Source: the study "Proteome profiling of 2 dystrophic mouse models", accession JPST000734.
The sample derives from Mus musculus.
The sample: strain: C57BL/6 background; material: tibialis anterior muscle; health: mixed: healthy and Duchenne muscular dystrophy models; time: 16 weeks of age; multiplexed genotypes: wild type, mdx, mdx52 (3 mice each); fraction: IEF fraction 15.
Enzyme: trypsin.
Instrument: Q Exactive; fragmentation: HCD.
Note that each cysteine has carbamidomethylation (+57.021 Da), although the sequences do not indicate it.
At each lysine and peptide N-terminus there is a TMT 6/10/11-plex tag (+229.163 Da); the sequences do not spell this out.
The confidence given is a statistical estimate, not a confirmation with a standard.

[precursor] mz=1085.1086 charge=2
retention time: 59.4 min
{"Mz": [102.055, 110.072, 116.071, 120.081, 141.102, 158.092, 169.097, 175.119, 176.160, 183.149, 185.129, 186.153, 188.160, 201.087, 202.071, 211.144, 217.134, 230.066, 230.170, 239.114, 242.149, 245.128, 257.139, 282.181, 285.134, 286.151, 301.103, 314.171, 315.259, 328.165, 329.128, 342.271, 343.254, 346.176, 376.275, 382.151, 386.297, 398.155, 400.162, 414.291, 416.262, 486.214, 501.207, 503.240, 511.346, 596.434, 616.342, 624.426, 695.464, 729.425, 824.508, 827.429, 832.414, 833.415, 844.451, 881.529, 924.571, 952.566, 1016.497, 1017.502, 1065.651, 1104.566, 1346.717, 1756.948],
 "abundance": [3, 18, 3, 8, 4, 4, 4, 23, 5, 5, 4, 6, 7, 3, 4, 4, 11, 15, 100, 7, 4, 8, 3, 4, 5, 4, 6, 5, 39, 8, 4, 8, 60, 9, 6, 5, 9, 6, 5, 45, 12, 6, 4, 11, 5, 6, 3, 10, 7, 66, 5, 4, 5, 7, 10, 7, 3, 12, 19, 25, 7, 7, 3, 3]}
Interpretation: IAPLAEGALPYN[Deamidated]LAELQR [confident]
PTMs: deamidation on N12
Monoisotopic mass: 2168.2044 Da
Error: -0.8 ppm
Protein match: Electrogenic aspartate/glutamate antiporter SLC25A12, mitochondrial (Slc25a12, Q8BH59)
Position in protein: 292-309
Species: Mus musculus
Order not fixed by the main ion series: P10-Y11, A14-E15, L16-Q17
Marked peaks: 102.055 -> imm(E); 141.102 -> internal-AP-CO; 158.092 -> y1-NH3; 169.097 -> internal-AP; 175.119 -> y1; 183.149 -> internal-PL-CO; 185.129 -> internal-LA; 201.087 -> internal-AE; 211.144 -> internal-PL; 230.170 -> tag ion; 242.149 -> internal-LQ; 282.181 -> internal-APL; 286.151 -> y2-NH3; 314.171 -> internal-LAE; 315.259 -> a1; 343.254 -> b1; 386.297 -> a2; 414.291 -> b2; 416.262 -> y3; 511.346 -> b3; 596.434 -> a4; 616.342 -> y5; 624.426 -> b4; 695.464 -> b5; 729.425 -> y6; 824.508 -> b6; 827.429 -> y7-NH3; 844.451 -> y7; 881.529 -> b7; 924.571 -> a8; 952.566 -> b8; 1065.651 -> b9; 1104.566 -> y9